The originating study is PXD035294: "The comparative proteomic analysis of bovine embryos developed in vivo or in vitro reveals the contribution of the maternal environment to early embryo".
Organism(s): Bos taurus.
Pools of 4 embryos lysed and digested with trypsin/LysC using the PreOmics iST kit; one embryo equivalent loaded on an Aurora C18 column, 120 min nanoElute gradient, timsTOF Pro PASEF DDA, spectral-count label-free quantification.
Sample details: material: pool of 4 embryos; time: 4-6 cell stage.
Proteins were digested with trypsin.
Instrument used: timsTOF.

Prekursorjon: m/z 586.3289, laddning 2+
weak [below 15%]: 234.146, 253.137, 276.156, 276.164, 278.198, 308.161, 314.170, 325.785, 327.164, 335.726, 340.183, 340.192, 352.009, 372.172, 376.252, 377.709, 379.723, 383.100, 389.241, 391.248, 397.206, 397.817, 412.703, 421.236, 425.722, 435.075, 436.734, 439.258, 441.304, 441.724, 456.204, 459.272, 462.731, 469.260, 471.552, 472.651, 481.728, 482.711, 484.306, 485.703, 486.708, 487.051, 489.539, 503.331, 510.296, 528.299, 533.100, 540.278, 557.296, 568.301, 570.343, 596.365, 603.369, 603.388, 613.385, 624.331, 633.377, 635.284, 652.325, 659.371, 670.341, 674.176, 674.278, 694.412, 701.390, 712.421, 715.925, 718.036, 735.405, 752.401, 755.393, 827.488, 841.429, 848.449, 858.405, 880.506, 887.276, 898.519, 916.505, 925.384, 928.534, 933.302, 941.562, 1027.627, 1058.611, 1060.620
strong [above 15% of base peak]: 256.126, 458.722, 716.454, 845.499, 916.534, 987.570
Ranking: {"(ac)-AAAAELTLLEK": "very strong"}
PTMs: acetylation on the N-terminus; Formula: C52H90N12O18; Intensity explained: 44%; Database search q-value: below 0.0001; Stretches of unproven order: E10-K11
Fragment annotation:
mz,ion
916.534,y8
716.454,y6
845.499,y7
256.126,b3
987.570,y9
276.156,y2
327.164,b4
603.369,y5
314.170,internal-AEL
441.304,internal-LTLL
1058.611,y10
484.306,y4-H2O
652.325,b7-H2O
456.204,b5
898.519,y8-H2O
389.241,y3
827.488,y7-H2O
670.341,b7